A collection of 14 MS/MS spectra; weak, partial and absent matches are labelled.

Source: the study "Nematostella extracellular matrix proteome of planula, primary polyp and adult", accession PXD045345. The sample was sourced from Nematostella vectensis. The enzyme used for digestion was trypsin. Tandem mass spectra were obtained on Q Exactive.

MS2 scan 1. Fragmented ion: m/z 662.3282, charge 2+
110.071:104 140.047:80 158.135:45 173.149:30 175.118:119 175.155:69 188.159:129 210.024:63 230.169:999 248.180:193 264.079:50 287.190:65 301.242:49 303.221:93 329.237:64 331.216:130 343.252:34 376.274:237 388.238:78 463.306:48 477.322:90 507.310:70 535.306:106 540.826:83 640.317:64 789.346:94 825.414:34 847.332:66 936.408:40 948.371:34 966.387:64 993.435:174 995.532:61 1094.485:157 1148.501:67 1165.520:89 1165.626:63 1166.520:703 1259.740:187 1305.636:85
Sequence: not identified
Neutral mass: 1322.642 Da

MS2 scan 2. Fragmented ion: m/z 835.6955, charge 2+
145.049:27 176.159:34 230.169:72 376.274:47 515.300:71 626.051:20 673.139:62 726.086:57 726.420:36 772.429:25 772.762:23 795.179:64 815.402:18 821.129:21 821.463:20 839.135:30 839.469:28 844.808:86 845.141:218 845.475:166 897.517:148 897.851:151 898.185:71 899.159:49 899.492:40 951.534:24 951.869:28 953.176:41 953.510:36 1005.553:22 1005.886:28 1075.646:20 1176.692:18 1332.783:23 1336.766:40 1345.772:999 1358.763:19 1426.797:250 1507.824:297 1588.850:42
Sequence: not identified
Neutral mass: 1669.376 Da

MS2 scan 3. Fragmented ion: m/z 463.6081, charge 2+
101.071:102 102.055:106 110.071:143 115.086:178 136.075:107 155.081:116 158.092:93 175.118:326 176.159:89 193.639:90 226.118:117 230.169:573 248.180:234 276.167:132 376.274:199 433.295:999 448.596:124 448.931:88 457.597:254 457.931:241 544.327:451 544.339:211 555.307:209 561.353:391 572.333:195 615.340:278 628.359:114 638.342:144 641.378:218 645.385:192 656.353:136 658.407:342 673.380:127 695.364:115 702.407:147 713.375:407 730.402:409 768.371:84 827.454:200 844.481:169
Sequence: no reliable match
Neutral mass: 925.202 Da

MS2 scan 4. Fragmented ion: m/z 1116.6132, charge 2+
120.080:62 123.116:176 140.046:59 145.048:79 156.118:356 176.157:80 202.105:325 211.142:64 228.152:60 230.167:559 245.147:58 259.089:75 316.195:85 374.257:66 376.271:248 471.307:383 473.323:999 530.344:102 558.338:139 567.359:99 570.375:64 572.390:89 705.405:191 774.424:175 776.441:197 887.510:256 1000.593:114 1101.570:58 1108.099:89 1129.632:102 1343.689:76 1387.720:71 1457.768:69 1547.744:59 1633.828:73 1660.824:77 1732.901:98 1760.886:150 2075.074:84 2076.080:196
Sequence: unidentified
Neutral mass: 2231.212 Da

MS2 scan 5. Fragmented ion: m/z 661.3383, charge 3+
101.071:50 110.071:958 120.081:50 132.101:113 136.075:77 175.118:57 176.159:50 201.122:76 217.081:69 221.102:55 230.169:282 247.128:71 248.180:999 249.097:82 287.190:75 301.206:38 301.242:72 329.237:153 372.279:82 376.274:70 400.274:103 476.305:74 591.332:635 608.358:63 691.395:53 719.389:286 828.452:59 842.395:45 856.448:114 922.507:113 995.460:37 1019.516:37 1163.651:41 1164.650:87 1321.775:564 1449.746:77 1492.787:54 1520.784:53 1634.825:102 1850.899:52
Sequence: not identified
Neutral mass: 1980.993 Da

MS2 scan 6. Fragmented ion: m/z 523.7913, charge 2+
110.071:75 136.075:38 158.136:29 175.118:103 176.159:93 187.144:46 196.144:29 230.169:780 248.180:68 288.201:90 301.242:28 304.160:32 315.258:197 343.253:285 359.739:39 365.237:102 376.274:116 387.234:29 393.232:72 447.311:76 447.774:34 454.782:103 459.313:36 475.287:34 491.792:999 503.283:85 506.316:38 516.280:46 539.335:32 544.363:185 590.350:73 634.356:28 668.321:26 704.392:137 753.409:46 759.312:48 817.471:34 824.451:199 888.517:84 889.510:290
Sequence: unidentified
Neutral mass: 1045.568 Da

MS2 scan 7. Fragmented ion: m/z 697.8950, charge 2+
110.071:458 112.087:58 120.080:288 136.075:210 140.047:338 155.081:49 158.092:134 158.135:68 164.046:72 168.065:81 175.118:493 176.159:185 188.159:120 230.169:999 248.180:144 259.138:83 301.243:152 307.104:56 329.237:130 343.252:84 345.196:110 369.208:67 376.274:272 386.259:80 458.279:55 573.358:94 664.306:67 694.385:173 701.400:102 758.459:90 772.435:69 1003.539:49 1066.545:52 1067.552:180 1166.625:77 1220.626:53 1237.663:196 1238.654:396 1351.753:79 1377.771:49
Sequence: [+229.1629]-VGLSDAFTVTR (strong)
Neutral mass: 1393.775 Da
Peak assignments: 112.087 (R-NH3 immonium) | 120.080 (F immonium) | 158.092 (y1-NH3) | 175.118 (y1) | 230.169 (intact tag) | 259.138 (y2-NH3) | 301.243 (a1) | 329.237 (b1) | 386.259 (b2) | 694.385 (y6) | 701.400 (b5) | 772.435 (b6) | 1066.545 (y10)

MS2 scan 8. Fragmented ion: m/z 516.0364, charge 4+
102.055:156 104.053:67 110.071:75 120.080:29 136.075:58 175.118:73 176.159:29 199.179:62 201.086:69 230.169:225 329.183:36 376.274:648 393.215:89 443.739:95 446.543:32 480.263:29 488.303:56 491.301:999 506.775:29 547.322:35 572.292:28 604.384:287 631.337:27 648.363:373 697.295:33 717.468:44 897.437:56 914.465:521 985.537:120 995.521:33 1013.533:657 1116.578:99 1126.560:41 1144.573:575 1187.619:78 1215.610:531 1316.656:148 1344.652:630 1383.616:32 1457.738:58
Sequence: [+229.1629]-RFDHEVMAELLDK[+229.1629] (very strong)
Neutral mass: 2060.116 Da
Peak assignments: 102.055 (E immonium) | 104.053 (M immonium) | 110.071 (H immonium) | 120.080 (F immonium) | 201.086 (int(AE)) | 230.169 (intact tag) | 376.274 (y1) | 393.215 (b4 2+) | 491.301 (y2) | 604.384 (y3) | 631.337 (b3-NH3) | 648.363 (b3) | 717.468 (y4) | 897.437 (b5-NH3) | 914.465 (b5) | 985.537 (a6) | 995.521 (b6-H2O) | 1013.533 (b6) | 1116.578 (a7) | 1126.560 (b7-H2O) | 1144.573 (b7) | 1187.619 (a8) | 1215.610 (b8) | 1316.656 (a9) | 1344.652 (b9) | 1457.738 (b10)

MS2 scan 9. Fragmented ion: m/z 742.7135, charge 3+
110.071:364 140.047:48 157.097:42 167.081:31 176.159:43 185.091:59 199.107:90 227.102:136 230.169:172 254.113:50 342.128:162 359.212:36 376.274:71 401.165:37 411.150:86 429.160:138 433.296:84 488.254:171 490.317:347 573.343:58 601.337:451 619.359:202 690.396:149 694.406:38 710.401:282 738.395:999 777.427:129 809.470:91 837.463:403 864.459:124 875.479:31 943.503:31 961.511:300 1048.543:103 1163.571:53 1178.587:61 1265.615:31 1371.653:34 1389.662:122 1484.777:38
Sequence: none found
Neutral mass: 2225.119 Da

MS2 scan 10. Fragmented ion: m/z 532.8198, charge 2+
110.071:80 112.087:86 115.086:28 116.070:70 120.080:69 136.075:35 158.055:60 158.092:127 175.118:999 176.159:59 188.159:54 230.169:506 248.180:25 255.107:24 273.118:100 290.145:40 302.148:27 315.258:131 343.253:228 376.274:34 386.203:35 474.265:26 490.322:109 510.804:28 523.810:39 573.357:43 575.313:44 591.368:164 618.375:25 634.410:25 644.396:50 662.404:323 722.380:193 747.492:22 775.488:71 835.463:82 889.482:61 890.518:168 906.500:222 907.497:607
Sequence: [+229.1629]-IFTAIDR (strong)
Neutral mass: 1063.625 Da
Peak assignments: 112.087 (R-NH3 immonium) | 120.080 (F immonium) | 158.092 (y1-NH3) | 175.118 (y1) | 230.169 (intact tag) | 273.118 (y2-NH3) | 290.145 (y2) | 315.258 (a1) | 343.253 (b1) | 386.203 (y3-NH3) | 474.265 (y4) | 490.322 (b2) | 523.810 (p-H2O 2+) | 573.357 (b3-H2O) | 575.313 (y5) | 591.368 (b3) | 634.410 (a4) | 644.396 (b4-H2O) | 662.404 (b4) | 722.380 (y6) | 747.492 (a5) | 775.488 (b5) | 890.518 (b6)

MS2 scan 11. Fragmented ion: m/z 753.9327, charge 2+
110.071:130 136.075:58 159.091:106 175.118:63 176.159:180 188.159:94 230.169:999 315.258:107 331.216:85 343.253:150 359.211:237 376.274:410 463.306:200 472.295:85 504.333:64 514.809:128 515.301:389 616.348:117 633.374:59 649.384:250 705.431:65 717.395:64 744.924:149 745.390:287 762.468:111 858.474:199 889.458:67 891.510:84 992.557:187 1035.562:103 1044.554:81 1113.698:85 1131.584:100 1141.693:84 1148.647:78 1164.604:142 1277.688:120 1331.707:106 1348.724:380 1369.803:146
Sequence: [+229.1629]-LGDTEIWSK[+229.1629] (strong)
Neutral mass: 1505.851 Da
Peak assignments: 159.091 (W immonium) | 230.169 (intact tag) | 315.258 (a1) | 343.253 (b1) | 376.274 (y1) | 463.306 (y2) | 515.301 (b3) | 616.348 (b4) | 649.384 (y3) | 717.395 (a5) | 744.924 (p-H2O 2+) | 745.390 (b5) | 762.468 (y4) | 858.474 (b6) | 891.510 (y5) | 992.557 (y6) | 1044.554 (b7) | 1131.584 (b8) | 1164.604 (y8)

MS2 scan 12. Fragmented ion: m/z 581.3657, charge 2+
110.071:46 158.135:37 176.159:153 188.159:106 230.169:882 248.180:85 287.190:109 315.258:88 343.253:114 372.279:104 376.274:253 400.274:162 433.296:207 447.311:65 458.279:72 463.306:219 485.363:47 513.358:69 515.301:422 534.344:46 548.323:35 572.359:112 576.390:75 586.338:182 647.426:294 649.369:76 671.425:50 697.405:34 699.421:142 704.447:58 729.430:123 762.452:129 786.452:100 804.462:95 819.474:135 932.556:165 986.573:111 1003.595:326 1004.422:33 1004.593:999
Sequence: [+229.1629]-GLDAISK[+229.1629] (strong)
Neutral mass: 1160.717 Da
Peak assignments: 230.169 (intact tag) | 287.190 (b1) | 372.279 (a2) | 376.274 (y1) | 400.274 (b2) | 463.306 (y2) | 515.301 (b3) | 572.359 (p-H2O 2+) | 576.390 (y3) | 586.338 (b4) | 647.426 (y4) | 671.425 (a5) | 699.421 (b5) | 762.452 (y5) | 786.452 (b6)

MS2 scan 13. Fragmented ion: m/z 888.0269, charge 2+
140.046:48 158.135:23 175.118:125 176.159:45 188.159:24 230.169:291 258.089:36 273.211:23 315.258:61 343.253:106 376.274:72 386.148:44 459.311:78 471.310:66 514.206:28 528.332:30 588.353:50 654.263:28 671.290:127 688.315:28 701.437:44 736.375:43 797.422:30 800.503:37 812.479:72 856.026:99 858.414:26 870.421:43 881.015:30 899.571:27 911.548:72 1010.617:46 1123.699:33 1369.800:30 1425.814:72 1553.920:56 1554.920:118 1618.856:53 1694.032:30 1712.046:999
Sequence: not identified
Neutral mass: 1774.039 Da

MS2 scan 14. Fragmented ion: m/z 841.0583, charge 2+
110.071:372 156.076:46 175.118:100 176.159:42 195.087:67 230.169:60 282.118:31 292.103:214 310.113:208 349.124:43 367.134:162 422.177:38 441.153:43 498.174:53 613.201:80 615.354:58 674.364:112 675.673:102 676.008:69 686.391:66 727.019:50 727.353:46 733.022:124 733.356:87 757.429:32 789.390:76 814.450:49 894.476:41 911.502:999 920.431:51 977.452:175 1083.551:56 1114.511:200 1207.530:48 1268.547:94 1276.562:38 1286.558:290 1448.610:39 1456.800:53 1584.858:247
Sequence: not identified
Neutral mass: 1680.102 Da